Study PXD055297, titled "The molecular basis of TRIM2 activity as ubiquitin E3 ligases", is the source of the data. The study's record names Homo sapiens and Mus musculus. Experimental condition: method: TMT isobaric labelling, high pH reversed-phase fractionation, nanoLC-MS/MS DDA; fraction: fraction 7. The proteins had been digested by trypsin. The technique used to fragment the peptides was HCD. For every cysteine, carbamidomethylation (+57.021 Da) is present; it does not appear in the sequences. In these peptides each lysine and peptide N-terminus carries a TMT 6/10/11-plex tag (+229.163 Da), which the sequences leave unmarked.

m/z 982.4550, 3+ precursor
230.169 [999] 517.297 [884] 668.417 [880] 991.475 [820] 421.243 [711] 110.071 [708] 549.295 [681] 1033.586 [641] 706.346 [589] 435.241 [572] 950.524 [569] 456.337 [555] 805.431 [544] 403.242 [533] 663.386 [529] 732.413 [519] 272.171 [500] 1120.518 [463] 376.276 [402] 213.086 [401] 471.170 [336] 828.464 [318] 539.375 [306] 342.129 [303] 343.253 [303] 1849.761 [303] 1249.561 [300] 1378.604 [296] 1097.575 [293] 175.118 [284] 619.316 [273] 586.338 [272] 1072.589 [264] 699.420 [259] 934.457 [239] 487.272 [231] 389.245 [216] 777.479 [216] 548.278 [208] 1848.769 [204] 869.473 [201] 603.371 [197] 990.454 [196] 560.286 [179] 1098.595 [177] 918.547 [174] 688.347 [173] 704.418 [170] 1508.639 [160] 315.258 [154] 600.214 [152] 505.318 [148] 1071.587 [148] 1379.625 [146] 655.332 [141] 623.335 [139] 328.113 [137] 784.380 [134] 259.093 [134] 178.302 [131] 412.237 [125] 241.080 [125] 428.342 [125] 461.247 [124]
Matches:
* LLM[+15.9949]EHLDPDEEEEEGEVSASTNAR (99%)
Modifications: oxidation on M3
Formula: C118[13C]4H194N31[15N]O50S
Error: -0.5 ppm
Neutral mass: 2944.343 Da
Stretches of unproven order: L6-D7, P8-D9, E16-V17, T21-A23
Peak labels: 110.071 imm(H), 175.118 y1, 213.086 DP internal, 230.169 intact tag, 241.080 EE-H2O internal, 259.093 EE internal, 315.258 a1, 328.113 DPD internal, 342.129 PDE internal, 343.253 b1, 428.342 a2, 435.241 b5^2, 456.337 b2, 461.247 y4, 471.170 PDEE internal, 539.375 b3-CH4SO, 548.278 y5, 549.295 b7^2, 600.214 PDEEE internal, 603.371 b3, 619.316 y6, 655.332 b9^2, 668.417 b4-CH4SO, 704.418 a4, 706.346 y7, 732.413 b4, 784.380 b11^2, 869.473 b5, 934.457 y9, 991.475 y10, 1033.586 b7-CH4SO, 1097.575 b7, 1120.518 y11, 1249.561 y12, 1378.604 y13, 1848.769 y17, 1849.761 y17 M+1